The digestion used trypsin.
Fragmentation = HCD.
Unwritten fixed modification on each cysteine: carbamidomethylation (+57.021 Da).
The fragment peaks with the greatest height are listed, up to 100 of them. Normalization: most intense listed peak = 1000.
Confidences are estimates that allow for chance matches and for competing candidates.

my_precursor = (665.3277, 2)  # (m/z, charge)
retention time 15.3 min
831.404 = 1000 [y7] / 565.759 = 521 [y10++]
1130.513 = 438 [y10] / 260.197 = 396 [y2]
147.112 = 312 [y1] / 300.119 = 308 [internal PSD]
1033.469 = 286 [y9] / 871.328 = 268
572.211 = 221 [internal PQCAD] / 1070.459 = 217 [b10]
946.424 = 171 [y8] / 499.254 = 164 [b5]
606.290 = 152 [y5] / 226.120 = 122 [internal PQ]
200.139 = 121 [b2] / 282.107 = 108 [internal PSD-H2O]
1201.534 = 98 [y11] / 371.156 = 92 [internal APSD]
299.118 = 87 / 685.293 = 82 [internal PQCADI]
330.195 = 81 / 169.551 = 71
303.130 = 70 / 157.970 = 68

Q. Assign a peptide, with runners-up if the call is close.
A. KAPSDPQCADIK - secure